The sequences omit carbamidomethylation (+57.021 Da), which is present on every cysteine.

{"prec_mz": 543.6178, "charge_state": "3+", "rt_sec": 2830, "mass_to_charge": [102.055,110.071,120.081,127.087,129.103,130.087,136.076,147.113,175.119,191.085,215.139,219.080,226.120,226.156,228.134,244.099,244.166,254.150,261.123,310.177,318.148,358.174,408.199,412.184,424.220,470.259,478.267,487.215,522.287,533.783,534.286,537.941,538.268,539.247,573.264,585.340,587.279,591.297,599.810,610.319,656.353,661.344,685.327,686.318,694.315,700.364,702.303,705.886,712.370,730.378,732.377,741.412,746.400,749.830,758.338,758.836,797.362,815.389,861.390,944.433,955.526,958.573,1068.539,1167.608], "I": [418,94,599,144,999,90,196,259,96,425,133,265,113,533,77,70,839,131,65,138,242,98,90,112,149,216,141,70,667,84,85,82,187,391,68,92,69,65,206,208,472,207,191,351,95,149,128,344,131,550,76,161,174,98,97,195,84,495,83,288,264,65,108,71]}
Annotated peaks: 102.055 imm. E, 129.103 y1-H2O, 130.087 y1-NH3, 136.076 imm. Y, 147.113 y1, 191.085 a2, 219.080 b2, 226.156 y2-H2O, 244.166 y2, 254.150 b3-CH4SO, 318.148 b3, 358.174 internal-PYP, 470.259 y4, 478.267 y8(2+), 522.287 p-CH4SO(3+), 533.783 y9-H2O(2+), 534.286 y9-H2O(2+) iso1, 537.941 p-NH3(3+), 591.297 y10-NH3(2+), 599.810 y10(2+), 610.319 b6-CH4SO, 656.353 y11(2+), 705.886 y12(2+), 712.370 y6-H2O, 730.378 y6, 741.412 y13(2+), 955.526 y8
First choice: M(ox)AVLNEPKPYPEPK
Probability correct: 0.99
Other possibilities: none found
Elemental formula: C74H117N17O22S
Monoisotopic mass: 1627.8280 Da
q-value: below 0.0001
Neutral mass: 1627.832 Da
Apparently also in the isolation window: IERVSDDEFNNYK (3+, m/z 543.59): 310.177 y2, 424.220 y3, 585.340 b5, 700.364 b6, 815.389 b7, 944.433 b8

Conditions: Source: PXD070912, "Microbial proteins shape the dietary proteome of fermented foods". The sample: material: tempeh; extract: SDS lysate, S-Trap tryptic peptides. Cleavage enzyme: trypsin. Instrument: Orbitrap Exploris 480 (fragmentation by HCD).